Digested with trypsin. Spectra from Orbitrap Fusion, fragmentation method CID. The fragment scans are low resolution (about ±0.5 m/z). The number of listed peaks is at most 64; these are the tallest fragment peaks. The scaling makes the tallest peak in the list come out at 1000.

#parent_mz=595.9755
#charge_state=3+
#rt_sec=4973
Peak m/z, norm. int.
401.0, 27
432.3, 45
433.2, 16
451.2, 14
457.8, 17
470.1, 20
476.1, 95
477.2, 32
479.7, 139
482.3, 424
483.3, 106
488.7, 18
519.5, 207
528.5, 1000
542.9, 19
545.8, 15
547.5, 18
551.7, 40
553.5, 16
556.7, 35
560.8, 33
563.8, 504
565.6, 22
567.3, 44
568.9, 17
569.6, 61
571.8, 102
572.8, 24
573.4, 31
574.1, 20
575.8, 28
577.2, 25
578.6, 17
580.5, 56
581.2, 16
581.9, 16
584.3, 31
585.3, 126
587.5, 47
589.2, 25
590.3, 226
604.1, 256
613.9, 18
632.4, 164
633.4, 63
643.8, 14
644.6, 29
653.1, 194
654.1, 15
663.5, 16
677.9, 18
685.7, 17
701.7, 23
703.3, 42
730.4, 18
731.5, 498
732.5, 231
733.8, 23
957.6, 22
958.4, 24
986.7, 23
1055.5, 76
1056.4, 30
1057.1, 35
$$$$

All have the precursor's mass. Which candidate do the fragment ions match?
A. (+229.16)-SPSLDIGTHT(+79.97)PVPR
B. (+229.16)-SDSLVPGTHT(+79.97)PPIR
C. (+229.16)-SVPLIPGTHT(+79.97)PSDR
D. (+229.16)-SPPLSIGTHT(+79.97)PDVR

Best fit: B
How many b and y ions match? 3 for A, 16 for B, 3 for C and 1 for D.

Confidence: probable
Close rivals: (+229.16)-SDSLVPGT(+79.97)HTPPIR - unlikely
Fragment matches for the leading candidate: 432.3 b2 | 433.2 b2 iso1 | 479.7 y8++ | 482.3 y4 | 483.3 y4 iso1 | 519.5 y9-H2O++ | 528.5 y9++ | 563.8 p-H3PO4+++ | 585.3 y11-H3PO4++ | 590.3 p-H2O+++ | 604.1 b10-H3PO4++ | 632.4 b4 | 633.4 b4 iso1 | 653.1 b10++ | 731.5 b5 | 732.5 b5 iso1 | 957.6 y9-H3PO4 | 958.4 y8 | 986.7 b8 | 1055.5 y9 | 1056.4 y9 iso1